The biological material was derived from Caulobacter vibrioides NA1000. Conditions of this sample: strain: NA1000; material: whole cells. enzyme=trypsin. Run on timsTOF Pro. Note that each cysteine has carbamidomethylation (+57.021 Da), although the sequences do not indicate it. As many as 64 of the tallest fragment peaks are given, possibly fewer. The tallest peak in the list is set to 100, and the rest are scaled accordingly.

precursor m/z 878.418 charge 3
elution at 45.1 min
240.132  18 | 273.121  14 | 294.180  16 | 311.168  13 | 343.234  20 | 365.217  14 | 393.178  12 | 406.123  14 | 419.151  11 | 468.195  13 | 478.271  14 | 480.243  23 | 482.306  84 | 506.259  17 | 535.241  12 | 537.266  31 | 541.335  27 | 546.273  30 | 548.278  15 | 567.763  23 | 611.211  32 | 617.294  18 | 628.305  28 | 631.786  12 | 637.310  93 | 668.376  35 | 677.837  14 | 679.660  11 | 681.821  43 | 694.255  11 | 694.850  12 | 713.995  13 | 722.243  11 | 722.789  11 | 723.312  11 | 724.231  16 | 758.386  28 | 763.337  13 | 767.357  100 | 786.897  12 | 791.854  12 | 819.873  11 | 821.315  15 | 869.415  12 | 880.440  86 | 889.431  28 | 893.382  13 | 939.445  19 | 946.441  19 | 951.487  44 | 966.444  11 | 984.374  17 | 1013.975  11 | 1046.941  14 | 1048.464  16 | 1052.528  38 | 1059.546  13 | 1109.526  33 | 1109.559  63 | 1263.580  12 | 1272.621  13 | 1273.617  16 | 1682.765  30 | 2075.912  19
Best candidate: VSAIGLGCMGMGQVYGTALETGDAFK
Probability: 99%
PTMs: only the fixed ones
Theoretical neutral mass: 2632.2335 Da
Protein match: Aldo/keto reductase family protein (CCNA_03097, A0A0H3CCD3)
Location: 12-37
Precursor neutral mass: 2632.232 Da
Order not shown by the fragments: V1-L6, G7-C8, M11-V14, E20-T21, F25-K26
Interpreted peaks: 240.132 b3-H2O, 294.180 y2, 365.217 y3, 393.178 internal YGTA, 406.123 internal GCMG, 480.243 y4, 537.266 y5, 541.335 b6, 546.273 y11-H2O(2+), 628.305 y12-NH3(2+), 677.837 y13-NH3(2+), 758.386 b8, 767.357 y7, 880.440 y8, 889.431 b9, 946.441 b10, 951.487 y9, 1046.941 y20(2+), 1052.528 y10, 1109.559 y11, 1272.621 y12, 1273.617 y12+i, 1682.765 b17, 2075.912 y20-NH3